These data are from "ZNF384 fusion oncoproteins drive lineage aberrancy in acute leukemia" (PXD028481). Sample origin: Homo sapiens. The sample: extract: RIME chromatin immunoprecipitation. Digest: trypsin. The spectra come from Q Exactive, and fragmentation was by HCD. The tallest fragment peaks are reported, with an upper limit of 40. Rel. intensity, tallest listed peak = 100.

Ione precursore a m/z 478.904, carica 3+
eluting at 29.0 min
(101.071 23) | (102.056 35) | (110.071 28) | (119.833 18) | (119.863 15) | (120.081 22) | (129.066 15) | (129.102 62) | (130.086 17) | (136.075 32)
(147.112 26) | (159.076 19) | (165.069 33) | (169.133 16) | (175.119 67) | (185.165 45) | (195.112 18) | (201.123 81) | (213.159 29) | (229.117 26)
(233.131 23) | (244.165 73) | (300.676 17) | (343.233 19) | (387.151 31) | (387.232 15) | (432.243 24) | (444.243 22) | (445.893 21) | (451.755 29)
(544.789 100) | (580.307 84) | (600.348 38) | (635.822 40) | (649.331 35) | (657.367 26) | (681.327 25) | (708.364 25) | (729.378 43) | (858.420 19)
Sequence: M[Oxidation]QAGEEVTELRR (90%)
Calculated monoisotopic mass: 1433.6933 Da | Matched intensity: 34% | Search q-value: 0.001 | Order not fixed by the main ion series: M1-Q2, G4-E5, V7-R11
Fragment ions: {"y1": 175.119, "y6++": 387.232, "y7++": 451.755, "y9++": 544.789, "y10++": 580.307, "y5-NH3": 657.367, "y11-NH3++": 635.822, "int AGEE": 387.151, "Imm-Q": 101.071, "Imm-E": 102.056}